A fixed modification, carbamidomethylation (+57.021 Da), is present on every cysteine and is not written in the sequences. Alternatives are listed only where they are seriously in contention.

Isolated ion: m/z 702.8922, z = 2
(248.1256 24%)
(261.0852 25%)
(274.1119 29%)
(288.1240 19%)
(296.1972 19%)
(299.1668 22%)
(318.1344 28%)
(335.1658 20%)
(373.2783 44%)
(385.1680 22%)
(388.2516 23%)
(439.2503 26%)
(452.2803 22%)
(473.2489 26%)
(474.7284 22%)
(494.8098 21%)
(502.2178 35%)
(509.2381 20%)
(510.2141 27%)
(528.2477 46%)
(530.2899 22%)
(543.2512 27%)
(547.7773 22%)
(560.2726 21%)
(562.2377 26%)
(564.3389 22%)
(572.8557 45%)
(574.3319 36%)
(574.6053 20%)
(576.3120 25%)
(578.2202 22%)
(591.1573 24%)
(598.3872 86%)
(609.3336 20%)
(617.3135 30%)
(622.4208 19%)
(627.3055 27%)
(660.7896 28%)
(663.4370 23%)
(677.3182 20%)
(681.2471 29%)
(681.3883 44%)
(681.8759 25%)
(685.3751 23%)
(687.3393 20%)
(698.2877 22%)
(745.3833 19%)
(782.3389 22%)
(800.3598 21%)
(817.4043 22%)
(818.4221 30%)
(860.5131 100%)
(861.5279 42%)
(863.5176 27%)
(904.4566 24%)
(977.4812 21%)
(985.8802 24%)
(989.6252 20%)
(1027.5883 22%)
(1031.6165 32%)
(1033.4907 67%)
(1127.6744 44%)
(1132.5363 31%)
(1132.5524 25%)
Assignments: 373.2783 -> y3 +LLK; 598.3872 -> y5 +PQ; 860.5131 -> y7 +YV; 1031.6165 -> y8 +K(carb); 572.8557 -> y9²⁺ +I; 261.0852 -> b2 +ME; 904.4566 -> b7; 1127.6744 -> y9-NH3; 564.3389 -> y9-NH3²⁺; 528.2477 -> b4-NH3; 452.2803 -> internal PQLL
Hits:
#1 MEIK(carb)YVPQLLK - 90%
Modified residues: carbamylation on K4
Elemental formula: C65H109N15O17S
Precursor neutral mass: 1403.770 Da
Order not shown by the fragments: M1-E2, Y5-V6, L9-K11

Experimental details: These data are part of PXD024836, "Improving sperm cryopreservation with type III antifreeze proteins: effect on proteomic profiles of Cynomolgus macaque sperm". The sample: organism: Macaca fascicularis; material: sperm. The digesting enzyme was trypsin. These spectra were measured on timsTOF Pro.